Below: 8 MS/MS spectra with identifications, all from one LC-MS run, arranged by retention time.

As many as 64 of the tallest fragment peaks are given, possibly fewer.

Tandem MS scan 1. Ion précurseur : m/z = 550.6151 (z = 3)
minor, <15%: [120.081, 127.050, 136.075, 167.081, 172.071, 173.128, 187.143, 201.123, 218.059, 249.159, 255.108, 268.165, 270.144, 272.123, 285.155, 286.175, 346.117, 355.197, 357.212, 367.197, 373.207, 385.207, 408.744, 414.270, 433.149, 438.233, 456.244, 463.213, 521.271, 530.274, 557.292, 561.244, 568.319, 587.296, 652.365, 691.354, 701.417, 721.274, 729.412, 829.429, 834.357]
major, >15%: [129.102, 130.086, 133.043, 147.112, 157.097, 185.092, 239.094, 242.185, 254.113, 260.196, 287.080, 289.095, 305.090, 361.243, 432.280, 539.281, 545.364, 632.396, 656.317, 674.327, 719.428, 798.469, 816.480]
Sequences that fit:
  LKGAC(cam)GSC(cam)PSSLATLK (99%)
Calculated mass: 1648.8277 Da
Precursor error: -2.5 ppm
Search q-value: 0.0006
Protein match: NIF system FeS cluster assembly NifU C-terminal domain-containing protein (KsCSTR_27240, Q1Q0K4)
Residues: 37-52
Species: Kuenenia stuttgartiensis
Observed mass: 1648.823 Da
Fragment annotation: 147.112 is y(1), 260.196 is y(2), 361.243 is y(3), 432.280 is y(4), 545.364 is y(5), 632.396 is y(6), 719.428 is y(7), 816.480 is y(8), 408.744 is y(8)²⁺, 242.185 is b(2), 530.274 is b(5), 587.296 is b(6), 674.327 is b(7), 834.357 is b(8), 129.102 is y(1)-H2O, 130.086 is y(1)-NH3, 414.270 is y(4)-H2O, 701.417 is y(7)-H2O, 798.469 is y(8)-H2O, 656.317 is b(7)-H2O, 157.097 is int(PS-CO), 167.081 is int(PS-H2O), 173.128 is int(SL-CO), 185.092 is int(PS), 201.123 is int(SL), 218.059 is int(C(cam)G), 254.113 is int(PSS-H2O), 268.165 is int(LAT-H2O), 272.123 is int(PSS), 286.175 is int(LAT), 287.080 is int(C(cam)GS-H2O), 289.095 is int(GAC(cam)), 305.090 is int(C(cam)GS), 346.117 is int(GAC(cam)G), 373.207 is int(SLAT), 385.207 is int(PSSL), 456.244 is int(PSSLA), 557.292 is int(PSSLAT), 133.043 is imm C(cam)

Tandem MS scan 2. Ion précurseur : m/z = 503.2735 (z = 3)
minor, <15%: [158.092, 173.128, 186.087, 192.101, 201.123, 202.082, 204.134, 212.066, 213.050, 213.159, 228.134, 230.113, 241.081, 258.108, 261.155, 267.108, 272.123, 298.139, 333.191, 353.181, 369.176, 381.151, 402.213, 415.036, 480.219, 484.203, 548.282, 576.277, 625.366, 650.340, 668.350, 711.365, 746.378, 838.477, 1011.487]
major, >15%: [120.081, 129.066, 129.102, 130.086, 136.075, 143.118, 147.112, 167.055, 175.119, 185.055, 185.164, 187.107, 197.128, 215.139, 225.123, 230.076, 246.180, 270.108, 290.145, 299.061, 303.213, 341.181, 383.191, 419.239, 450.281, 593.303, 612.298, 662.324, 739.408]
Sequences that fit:
  EIQEGIVNHEIVK (90%)
Calculated mass: 1506.8042 Da
Precursor error: -3.7 ppm
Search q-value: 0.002
Protein match: UspA domain-containing protein (KsCSTR_29220, Q1Q5U2)
Residues: 98-110
Species: Kuenenia stuttgartiensis
Observed mass: 1506.799 Da
Fragment annotation: 147.112 is y(1), 246.180 is y(2), 625.366 is y(5), 739.408 is y(6), 838.477 is y(7), 129.102 is y(1)-H2O, 130.086 is y(1)-NH3, 225.123 is b(2)-H2O, 353.181 is b(3)-H2O, 215.139 is a(2)

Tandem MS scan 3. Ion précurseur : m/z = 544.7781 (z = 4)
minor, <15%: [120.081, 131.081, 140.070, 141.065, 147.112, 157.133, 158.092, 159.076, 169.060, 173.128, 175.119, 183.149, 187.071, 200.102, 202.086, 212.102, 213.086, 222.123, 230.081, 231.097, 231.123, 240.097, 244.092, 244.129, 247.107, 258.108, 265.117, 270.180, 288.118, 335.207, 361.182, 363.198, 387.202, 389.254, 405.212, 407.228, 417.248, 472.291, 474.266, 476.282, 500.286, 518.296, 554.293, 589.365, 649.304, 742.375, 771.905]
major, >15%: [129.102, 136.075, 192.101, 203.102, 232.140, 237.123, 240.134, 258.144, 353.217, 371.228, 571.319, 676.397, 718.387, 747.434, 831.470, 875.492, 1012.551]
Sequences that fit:
  YTEGALSAQDKHQASLLTSR (90%)
Calculated mass: 2175.0920 Da
Precursor error: -4.0 ppm
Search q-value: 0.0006
Observed mass: 2175.083 Da
Fragment annotation: 175.119 is y(1), 363.198 is y(3), 476.282 is y(4), 589.365 is y(5), 676.397 is y(6), 747.434 is y(7), 875.492 is y(8), 1012.551 is y(9), 265.117 is b(2), 158.092 is y(1)-NH3, 247.107 is b(2)-H2O, 237.123 is a(2), 240.097 is int(EGA-H2O), 258.108 is int(EGA), 288.118 is int(TEG), 136.075 is imm Y

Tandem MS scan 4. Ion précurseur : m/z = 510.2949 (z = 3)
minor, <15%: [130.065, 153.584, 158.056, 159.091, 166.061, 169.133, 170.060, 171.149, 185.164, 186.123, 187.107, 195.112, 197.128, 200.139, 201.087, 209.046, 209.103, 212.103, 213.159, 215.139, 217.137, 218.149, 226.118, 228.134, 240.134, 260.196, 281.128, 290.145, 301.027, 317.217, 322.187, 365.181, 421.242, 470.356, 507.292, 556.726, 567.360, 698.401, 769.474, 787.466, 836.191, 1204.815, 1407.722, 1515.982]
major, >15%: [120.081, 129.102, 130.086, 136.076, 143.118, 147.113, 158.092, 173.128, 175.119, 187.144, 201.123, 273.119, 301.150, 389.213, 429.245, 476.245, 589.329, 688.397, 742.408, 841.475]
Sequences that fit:
  KGDKIEAVVLSVDR (99%)
Calculated mass: 1527.8621 Da
Precursor error: +0.5 ppm
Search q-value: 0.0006
Observed mass: 1527.863 Da
Fragment annotation: 175.119 is y(1), 290.145 is y(2), 389.213 is y(3), 195.112 is y(3)²⁺, 476.245 is y(4), 589.329 is y(5), 688.397 is y(6), 787.466 is y(7), 186.123 is b(2), 301.150 is b(3), 429.245 is b(4), 742.408 is b(7), 841.475 is b(8), 421.242 is b(8)²⁺, 158.092 is y(1)-NH3, 273.119 is y(2)-NH3, 173.128 is int(LS-CO), 185.164 is int(VL-CO), 187.107 is int(SV), 201.087 is int(EA), 201.123 is int(LS), 213.159 is int(VL)

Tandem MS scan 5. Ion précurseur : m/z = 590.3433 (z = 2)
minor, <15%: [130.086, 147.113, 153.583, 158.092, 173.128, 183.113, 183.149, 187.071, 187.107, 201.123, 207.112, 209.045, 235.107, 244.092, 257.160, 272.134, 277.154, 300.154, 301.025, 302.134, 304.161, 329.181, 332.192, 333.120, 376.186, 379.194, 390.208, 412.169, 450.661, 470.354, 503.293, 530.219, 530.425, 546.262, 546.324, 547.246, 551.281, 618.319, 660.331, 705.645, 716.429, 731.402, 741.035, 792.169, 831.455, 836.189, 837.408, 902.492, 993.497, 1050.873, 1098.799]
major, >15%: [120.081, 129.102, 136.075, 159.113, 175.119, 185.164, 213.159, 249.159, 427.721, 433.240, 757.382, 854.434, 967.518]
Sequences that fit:
  IVIPPLNEER (90%)
Calculated mass: 1178.6659 Da
Precursor error: +5.2 ppm
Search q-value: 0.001
Protein match: Ribosome-recycling factor (rrf, Q1Q2J2)
Residues: 101-110
Species: Kuenenia stuttgartiensis
Observed mass: 1178.672 Da
Fragment annotation: 175.119 is y(1), 304.161 is y(2), 547.246 is y(4), 660.331 is y(5), 757.382 is y(6), 379.194 is y(6)²⁺, 854.434 is y(7), 427.721 is y(7)²⁺, 967.518 is y(8), 213.159 is b(2), 158.092 is y(1)-NH3, 530.219 is y(4)-NH3, 837.408 is y(7)-NH3, 185.164 is a(2), 244.092 is int(NE), 551.281 is int(PPLNE)

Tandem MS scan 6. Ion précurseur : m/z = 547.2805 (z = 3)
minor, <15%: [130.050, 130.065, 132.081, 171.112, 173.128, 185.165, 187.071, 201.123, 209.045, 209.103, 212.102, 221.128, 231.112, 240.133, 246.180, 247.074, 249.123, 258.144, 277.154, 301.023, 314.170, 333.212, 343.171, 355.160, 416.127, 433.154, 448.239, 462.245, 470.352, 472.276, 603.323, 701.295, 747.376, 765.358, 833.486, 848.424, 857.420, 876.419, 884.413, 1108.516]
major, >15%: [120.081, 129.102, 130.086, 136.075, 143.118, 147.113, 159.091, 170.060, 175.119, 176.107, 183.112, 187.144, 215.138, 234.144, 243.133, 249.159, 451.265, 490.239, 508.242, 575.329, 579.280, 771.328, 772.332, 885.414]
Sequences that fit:
  GIFTLDDEKITMEK (90%)
Calculated mass: 1638.8175 Da
Precursor error: +1.3 ppm
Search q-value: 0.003
Protein match: Cupin type-2 domain-containing protein (KsCSTR_40860, Q1Q7J4)
Residues: 59-72
Species: Kuenenia stuttgartiensis
Observed mass: 1638.820 Da
Fragment annotation: 147.113 is y(1), 508.242 is y(4), 1108.516 is y(9), 171.112 is b(2), 129.102 is y(1)-H2O, 130.086 is y(1)-NH3, 258.144 is y(2)-H2O, 143.118 is a(2), 472.276 is int(EKIT), 120.081 is imm F

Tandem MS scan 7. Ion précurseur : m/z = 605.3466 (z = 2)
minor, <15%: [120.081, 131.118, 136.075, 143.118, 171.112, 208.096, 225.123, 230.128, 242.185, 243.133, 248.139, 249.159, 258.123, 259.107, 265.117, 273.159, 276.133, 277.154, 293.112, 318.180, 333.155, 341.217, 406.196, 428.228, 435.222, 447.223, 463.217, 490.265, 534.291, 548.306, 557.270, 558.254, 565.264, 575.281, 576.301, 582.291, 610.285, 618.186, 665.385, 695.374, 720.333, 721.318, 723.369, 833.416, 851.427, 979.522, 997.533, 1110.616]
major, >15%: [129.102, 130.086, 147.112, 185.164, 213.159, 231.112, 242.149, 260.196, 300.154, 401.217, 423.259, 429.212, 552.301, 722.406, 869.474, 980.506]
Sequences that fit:
  VLQFGLEYLK (99%)
Calculated mass: 1208.6805 Da
Precursor error: -1.5 ppm
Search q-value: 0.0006
Protein match: DUF2024 domain-containing protein (KsCSTR_01400, Q1PV11)
Residues: 33-42
Species: Kuenenia stuttgartiensis
Observed mass: 1208.679 Da
Fragment annotation: 147.112 is y(1), 260.196 is y(2), 423.259 is y(3), 552.301 is y(4), 665.385 is y(5), 722.406 is y(6), 869.474 is y(7), 997.533 is y(8), 1110.616 is y(9), 213.159 is b(2), 341.217 is b(3), 129.102 is y(1)-H2O, 130.086 is y(1)-NH3, 242.185 is y(2)-H2O, 534.291 is y(4)-H2O, 979.522 is y(8)-H2O, 980.506 is y(8)-NH3, 490.265 is y(8)-H2O²⁺, 185.164 is a(2), 143.118 is int(GL-CO), 171.112 is int(GL), 225.123 is int(LE-H2O), 242.149 is int(LQ), 243.133 is int(LE), 248.139 is int(QF-CO), 249.159 is int(YL-CO), 265.117 is int(EY-CO), 276.133 is int(QF), 277.154 is int(YL), 293.112 is int(EY), 300.154 is int(GLE), 318.180 is int(FGL), 333.155 is int(QFG), 406.196 is int(LEY), 447.223 is int(FGLE), 463.217 is int(GLEY), 120.081 is imm F, 136.075 is imm Y

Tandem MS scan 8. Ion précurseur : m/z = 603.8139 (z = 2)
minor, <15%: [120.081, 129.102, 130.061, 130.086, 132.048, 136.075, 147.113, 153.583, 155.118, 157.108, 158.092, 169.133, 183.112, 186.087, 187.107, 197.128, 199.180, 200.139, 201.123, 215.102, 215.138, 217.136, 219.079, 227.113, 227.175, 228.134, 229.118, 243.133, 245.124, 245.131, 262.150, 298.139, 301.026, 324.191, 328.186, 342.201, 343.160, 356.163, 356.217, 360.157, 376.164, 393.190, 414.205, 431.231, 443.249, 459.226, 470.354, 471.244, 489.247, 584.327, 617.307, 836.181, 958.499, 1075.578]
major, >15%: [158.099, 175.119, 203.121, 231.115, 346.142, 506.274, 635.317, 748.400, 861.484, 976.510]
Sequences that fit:
  MVDLIELMSR (99%)
Calculated mass: 1205.6148 Da
Precursor error: -1.3 ppm
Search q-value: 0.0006
Observed mass: 1205.613 Da
Fragment annotation: 175.119 is y(1), 262.150 is y(2), 393.190 is y(3), 506.274 is y(4), 635.317 is y(5), 748.400 is y(6), 861.484 is y(7), 976.510 is y(8), 1075.578 is y(9), 231.115 is b(2), 346.142 is b(3), 459.226 is b(4), 157.108 is y(1)-H2O, 158.092 is y(1)-NH3, 245.124 is y(2)-NH3, 376.164 is y(3)-NH3, 489.247 is y(4)-NH3, 617.307 is y(5)-H2O, 958.499 is y(8)-H2O, 203.121 is a(2), 431.231 is a(4), 187.107 is int(VD-CO), 199.180 is int(LI-CO), 201.123 is int(DL-CO), 215.102 is int(VD), 215.138 is int(IE-CO), 217.136 is int(LM-CO), 219.079 is int(MS), 227.175 is int(LI), 229.118 is int(DL), 243.133 is int(IE), 245.131 is int(LM), 328.186 is int(VDL), 342.201 is int(DLI), 356.217 is int(LIE), 471.244 is int(DLIE)

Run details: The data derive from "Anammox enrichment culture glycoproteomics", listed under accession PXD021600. Species in the dataset: Candidatus Kuenenia stuttgartensis and Candidatus Brocadia sapporoensis. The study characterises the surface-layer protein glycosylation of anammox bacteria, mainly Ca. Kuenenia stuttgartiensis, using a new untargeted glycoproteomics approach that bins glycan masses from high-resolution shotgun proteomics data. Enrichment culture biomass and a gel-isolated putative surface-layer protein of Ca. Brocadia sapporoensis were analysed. Sample details: material: enrichment culture biomass. The peptides result from digestion with trypsin. How were the spectra acquired? On Q Exactive, using HCD.